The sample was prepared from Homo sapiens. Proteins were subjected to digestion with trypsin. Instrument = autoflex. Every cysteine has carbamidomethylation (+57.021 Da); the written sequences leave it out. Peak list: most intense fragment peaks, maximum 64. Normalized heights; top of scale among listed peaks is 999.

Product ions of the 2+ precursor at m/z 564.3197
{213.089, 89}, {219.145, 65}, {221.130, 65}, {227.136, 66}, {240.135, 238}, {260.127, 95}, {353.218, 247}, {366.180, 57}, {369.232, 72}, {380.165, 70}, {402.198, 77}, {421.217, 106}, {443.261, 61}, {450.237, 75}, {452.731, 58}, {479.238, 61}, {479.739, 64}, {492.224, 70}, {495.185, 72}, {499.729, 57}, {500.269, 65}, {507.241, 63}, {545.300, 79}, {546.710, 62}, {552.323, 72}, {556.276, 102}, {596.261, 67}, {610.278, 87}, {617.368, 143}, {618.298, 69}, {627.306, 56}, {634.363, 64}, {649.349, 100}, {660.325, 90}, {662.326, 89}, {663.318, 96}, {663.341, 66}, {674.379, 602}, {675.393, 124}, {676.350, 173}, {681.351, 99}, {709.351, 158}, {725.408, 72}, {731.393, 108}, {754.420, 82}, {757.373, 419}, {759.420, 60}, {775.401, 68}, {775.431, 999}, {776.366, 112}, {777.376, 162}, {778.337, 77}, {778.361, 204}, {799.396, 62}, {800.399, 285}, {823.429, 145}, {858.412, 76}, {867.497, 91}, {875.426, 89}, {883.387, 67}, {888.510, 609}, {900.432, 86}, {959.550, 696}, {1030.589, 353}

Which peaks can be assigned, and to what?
{"775.431": "y(7)", "959.550": "y(9)", "888.510": "y(8)", "674.379": "y(6)", "1030.589": "y(10)", "353.218": "b(4)", "240.135": "b(3)", "617.368": "y(5)", "725.408": "b(8)"}

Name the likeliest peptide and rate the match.
PAALTGTLEVR
Confidence: very high, 99%

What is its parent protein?
Serine/threonine-protein kinase N2 (PKN2, Q16513), residues 324 to 334.